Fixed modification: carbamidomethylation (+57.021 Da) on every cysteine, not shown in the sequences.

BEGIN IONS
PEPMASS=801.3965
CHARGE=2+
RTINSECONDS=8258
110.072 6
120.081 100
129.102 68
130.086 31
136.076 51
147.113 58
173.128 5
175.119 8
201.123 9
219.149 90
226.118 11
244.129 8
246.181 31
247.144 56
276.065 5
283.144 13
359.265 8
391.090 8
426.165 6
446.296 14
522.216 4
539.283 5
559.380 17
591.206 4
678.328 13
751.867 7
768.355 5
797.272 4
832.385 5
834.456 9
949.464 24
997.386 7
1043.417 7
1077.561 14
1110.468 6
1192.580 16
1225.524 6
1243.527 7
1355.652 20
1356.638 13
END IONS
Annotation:
y1+ 147.113
y2+ 246.181
y3+ 359.265
y4+ 446.296
y5+ 559.380
y8+ 949.464
y9+ 1077.561
y9++ 539.283
y10+ 1192.580
y11+ 1355.652
y11++ 678.328
y12++ 751.867
b2+ 247.144
b6+ 768.355
b8+ 1043.417
b10+ 1243.527
y1-H2O+ 129.102
y1-NH3+ 130.086
b10-H2O+ 1225.524
a2+ 219.149
int(LS-CO) 173.128
int(LS) 201.123
int(DK) 244.129
int(DC) 276.065
int(DCD) 391.090
int(FYD) 426.165
int(YDKD) 522.216
Imm-F 120.081
Imm-Y 136.076
Top hit: VFYDKDCDLSLVK
P(correct): 0.99
Modifications: only the fixed ones
Elemental formula: C72H112N16O23S
Error: -1.4 ppm
Matched intensity: 89%
Bonds covered: 11 of 12
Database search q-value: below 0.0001

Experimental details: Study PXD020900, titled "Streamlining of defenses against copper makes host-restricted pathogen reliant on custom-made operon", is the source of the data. Origin (species): Bordetella bronchiseptica. Experimental condition: material: cells; medium: Stainer-Scholte medium. The peptides result from digestion with trypsin. For these measurements the instrument was Q Exactive.